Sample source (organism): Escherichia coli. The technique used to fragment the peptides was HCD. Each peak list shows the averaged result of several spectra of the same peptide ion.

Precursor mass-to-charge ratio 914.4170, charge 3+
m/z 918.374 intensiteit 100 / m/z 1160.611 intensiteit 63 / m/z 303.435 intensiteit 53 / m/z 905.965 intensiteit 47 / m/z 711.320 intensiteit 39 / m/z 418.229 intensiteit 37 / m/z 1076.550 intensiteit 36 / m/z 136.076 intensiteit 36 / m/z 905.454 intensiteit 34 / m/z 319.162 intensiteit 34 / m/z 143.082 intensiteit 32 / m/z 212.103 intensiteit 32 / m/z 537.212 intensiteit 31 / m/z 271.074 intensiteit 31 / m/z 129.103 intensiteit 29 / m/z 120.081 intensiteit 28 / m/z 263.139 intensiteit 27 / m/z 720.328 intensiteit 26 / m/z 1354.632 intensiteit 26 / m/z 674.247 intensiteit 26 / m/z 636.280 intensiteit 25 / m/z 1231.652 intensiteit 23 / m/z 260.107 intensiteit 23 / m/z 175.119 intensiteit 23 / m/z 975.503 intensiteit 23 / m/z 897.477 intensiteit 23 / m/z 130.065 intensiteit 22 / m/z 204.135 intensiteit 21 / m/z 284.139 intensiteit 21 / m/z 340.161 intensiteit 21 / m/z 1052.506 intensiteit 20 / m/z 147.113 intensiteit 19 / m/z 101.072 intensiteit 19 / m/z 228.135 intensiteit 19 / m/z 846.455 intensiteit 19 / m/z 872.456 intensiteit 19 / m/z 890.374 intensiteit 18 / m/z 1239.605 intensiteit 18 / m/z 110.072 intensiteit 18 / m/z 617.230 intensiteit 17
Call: HDSNYGPFPWSVDYTEDSLIVDGK
How sure: 0.99
Runners-up: none
Elemental formula: C124H173N29O42 | Calculated monoisotopic mass: 2740.2293 Da | Backbone bonds with an ion: 12 of 23 | Order not fixed by the main ion series: H1-Y5, P7-F8, P9-V12, D17-I20
Assigned peaks:
918.374 b8
418.229 y4
1076.550 y10
136.076 Imm-Y
319.162 y3
129.103 y1-H2O
120.081 Imm-F
1354.632 y12
674.247 b6
975.503 y9
204.135 y2
284.139 int(PW)
147.113 y1
846.455 y8
890.374 a8
1239.605 y11
110.072 Imm-H
617.230 b5